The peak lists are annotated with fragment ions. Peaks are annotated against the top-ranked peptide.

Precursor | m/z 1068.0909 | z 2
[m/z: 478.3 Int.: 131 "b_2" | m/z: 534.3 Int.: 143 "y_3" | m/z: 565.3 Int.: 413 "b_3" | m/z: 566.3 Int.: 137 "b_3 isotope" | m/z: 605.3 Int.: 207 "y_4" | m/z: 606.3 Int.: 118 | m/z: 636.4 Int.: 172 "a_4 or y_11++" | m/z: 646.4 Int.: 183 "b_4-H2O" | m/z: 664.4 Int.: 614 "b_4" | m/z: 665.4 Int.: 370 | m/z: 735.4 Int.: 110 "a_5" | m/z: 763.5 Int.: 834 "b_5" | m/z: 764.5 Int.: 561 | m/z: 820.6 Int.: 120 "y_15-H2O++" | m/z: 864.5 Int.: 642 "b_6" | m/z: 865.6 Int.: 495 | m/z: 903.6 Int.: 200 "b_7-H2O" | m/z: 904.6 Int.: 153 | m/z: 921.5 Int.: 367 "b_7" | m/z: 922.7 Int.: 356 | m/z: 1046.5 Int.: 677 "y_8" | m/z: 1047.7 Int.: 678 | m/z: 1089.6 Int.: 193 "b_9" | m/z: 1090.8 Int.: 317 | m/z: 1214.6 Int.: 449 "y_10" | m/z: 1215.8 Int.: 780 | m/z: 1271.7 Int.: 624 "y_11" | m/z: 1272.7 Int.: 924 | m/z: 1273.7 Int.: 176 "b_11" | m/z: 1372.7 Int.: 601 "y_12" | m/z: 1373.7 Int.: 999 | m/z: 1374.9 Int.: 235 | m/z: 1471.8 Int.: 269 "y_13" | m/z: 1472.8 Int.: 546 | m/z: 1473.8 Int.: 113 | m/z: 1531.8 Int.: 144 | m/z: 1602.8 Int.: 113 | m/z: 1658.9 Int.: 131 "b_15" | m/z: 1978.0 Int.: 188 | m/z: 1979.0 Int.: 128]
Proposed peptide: (+229.16)-TFSVVTGPAPSQEAGTK(+229.16)
How sure: high
Calculated mass: 2134.1676 Da | Error: -0.2 ppm | Explained intensity: 51% | Bond coverage: 11 of 16 | Protein: Protein-glutamine gamma-glutamyltransferase 2 (TGM2, P21980) | Organism: Homo sapiens | Neutral mass: 2134.167 Da | Peptide ends: one end was not made by the enzyme | Order not fixed by the main ion series: T1-F2, P8-A9, P10-S11, Q12-E13, T16-K17

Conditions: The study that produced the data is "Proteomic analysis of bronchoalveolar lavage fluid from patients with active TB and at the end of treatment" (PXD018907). The sample was prepared from Homo sapiens. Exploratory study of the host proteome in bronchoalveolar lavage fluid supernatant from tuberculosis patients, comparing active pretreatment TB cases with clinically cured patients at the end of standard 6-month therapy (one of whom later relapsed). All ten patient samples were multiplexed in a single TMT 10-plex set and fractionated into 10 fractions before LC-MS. Digestion protease: trypsin. Acquisition: CID on Orbitrap Fusion Lumos. Fragment tolerance: 0.5 m/z.